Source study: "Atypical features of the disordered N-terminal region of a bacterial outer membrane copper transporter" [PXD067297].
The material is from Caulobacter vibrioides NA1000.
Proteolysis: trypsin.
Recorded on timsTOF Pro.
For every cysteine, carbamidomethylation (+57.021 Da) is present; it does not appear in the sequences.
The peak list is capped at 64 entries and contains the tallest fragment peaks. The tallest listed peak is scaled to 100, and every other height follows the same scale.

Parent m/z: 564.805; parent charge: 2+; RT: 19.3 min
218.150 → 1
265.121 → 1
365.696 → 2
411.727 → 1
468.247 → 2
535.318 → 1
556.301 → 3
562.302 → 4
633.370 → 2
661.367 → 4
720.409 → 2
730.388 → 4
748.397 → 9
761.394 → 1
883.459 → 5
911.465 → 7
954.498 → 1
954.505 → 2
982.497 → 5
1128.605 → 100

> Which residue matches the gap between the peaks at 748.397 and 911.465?
The observed gap, 163.068, agrees with the residue mass of tyrosine (Y), 163.063.

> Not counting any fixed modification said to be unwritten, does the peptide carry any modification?
No modifications to list.

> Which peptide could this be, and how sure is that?
RLYEVSYAK
How sure: very high, 99%

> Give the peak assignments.
218.15  y2
365.70  b6-H2O^2
468.25  y4
556.30  precursor-NH3^2
562.30  b4
633.37  a5
661.37  b5
720.41  a6
730.39  b6-H2O
748.40  b6
911.47  b7
954.50  y8-H2O
954.51  a8
982.50  b8
1128.61  precursor

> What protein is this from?
Xaa-pro dipeptidyl-peptidase (CCNA_02237, A0A0H3CBJ5), residues 405 to 413.

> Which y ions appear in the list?
y2 and y4.